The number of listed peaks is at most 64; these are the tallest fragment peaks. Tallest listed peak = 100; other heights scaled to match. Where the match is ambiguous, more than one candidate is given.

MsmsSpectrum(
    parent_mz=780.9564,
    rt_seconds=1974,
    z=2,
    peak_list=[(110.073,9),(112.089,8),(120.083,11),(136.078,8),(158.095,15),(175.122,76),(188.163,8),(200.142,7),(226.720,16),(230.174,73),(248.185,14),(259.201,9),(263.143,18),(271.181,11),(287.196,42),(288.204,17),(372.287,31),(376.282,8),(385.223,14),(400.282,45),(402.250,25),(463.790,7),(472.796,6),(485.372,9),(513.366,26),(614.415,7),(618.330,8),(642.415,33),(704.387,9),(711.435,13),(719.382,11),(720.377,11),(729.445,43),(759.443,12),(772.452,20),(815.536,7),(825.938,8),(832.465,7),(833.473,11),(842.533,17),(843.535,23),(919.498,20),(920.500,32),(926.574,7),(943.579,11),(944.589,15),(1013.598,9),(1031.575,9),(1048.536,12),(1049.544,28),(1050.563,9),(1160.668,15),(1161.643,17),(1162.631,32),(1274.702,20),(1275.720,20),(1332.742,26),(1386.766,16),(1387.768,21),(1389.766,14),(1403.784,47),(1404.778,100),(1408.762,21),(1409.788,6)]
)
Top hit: (tmt)-GLLESITSENLR (0.99)
Molecular formula: C64[13C]4H118N17[15N]O23
Theoretical neutral mass: 1559.8722 Da
Error: +16.7 ppm
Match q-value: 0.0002
Precursor neutral mass: 1559.898 Da
Order taken from the database: S8-E9
Ions assigned: 175.122 y1, 230.174 tag ion, 400.282 b2, 729.445 b5, 287.196 b1, 642.415 b4, 372.287 a2, 513.366 b3, 402.250 y3, 1387.768 b11 isotope, 1275.720 y11 isotope, 772.452 parent-NH3++, 919.498 y8, 1274.702 y11, 1161.643 y10, 288.204 y2, 842.533 b6, 1386.766 b11, 158.095 y1-NH3, 385.223 y3-NH3, 711.435 b5-H2O, 1048.536 y9, 943.579 b7, 271.181 y2-NH3, 719.382 y6, 485.372 a3, 259.201 a1, 618.330 y5, 112.089 immonium R-NH3, 614.415 a4, 832.465 y7

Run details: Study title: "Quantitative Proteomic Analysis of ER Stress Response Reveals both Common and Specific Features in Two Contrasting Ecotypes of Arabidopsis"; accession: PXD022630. Sample from Arabidopsis thaliana. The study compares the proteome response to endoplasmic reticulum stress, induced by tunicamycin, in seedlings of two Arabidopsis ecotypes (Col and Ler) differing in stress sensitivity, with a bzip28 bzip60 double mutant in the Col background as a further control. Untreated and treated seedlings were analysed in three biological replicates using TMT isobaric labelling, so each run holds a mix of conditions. Recorded for this sample: material: whole seedlings. The digest was prepared with trypsin. MS instrument: Q Exactive | fragmentation: HCD.